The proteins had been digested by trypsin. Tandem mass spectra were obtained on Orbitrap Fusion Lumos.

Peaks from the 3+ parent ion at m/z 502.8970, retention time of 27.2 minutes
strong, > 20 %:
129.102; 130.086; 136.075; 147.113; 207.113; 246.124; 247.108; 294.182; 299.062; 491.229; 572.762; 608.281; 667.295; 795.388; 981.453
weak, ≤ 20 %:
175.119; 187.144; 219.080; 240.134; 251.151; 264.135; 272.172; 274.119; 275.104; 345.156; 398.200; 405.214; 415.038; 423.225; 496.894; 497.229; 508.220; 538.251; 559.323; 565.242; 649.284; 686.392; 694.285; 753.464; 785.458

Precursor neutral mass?
1505.669 Da, calculated as (m/z − 1.00728) × 3.

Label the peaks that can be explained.
147.113 y_1 +K
294.182 y_2 +F
423.225 y_3 +E
538.251 y_4 +D
667.295 y_5 +E
795.388 y_6 +K
398.200 y_6^2
981.453 y_8 +GE
491.229 y_8^2
572.762 y_9^2 +Y
608.281 y_10^2 +A
129.102 y_1-H2O
130.086 y_1-NH3
405.214 y_3-H2O
649.284 y_5-H2O
274.119 b_2-H2O
275.104 b_2-NH3
345.156 b_3-H2O
508.220 b_4-H2O
565.242 b_5-H2O
694.285 b_6-H2O
264.135 a_2
496.894 parent-H2O^3
136.075 imm Y
497.229 parent-H2O^3 13C

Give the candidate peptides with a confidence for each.
QYAYGEKEDEFK
Confidence in the match: 99%